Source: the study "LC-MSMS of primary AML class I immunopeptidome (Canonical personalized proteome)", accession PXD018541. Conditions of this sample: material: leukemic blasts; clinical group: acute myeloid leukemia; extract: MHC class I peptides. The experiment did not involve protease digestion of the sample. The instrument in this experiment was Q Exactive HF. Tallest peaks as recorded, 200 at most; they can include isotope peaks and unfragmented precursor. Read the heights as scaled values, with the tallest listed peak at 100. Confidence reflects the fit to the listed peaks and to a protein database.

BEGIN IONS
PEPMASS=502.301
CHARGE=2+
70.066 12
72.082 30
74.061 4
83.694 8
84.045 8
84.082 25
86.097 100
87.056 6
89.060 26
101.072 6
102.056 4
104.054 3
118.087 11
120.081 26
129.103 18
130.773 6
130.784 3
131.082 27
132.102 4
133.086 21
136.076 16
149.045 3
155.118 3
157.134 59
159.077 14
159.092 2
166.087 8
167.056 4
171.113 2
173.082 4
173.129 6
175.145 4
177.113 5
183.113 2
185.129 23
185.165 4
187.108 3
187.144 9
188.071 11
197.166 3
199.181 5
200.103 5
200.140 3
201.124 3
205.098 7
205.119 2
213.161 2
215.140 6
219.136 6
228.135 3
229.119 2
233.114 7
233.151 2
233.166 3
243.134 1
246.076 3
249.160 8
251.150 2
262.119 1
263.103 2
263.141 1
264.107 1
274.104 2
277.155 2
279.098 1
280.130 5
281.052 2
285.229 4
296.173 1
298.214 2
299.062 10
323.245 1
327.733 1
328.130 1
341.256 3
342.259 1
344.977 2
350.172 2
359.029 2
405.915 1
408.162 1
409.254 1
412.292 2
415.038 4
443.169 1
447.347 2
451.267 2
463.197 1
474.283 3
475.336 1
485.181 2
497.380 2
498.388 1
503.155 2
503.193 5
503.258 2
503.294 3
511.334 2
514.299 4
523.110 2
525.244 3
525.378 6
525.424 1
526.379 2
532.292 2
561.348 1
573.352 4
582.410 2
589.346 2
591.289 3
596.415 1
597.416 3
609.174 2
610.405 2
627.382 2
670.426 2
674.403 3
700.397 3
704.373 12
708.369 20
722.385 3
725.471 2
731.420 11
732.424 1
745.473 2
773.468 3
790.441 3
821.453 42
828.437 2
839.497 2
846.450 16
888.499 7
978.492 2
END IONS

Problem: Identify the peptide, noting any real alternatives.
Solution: KVLAIAQNF, fairly high

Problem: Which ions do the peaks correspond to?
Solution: {"72.082": "immonium V", "84.045": "immonium Q-NH3", "84.082": "immonium K-NH3", "86.097": "immonium L/I", "87.056": "immonium N", "101.072": "immonium Q", "120.081": "immonium F", "166.087": "y1", "262.119": "y2-H2O", "263.103": "y2-NH3", "280.130": "y2", "298.214": "int. LAI", "323.245": "b3-H2O", "341.256": "b3", "342.259": "b3 isotope", "412.292": "b4", "497.380": "a5", "498.388": "a5 isotope", "525.378": "b5", "526.379": "b5 isotope", "596.415": "b6"}

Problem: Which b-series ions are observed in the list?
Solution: b3, b4, b5 and b6.

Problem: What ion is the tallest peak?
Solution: mz=86.097; ion=immonium L/I; description=the immonium ion of leucine or isoleucine

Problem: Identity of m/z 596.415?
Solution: m/z 596.415 = b6; the first 6 residues (KVLAIA), charge 1+.

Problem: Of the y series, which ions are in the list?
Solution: y1 and y2.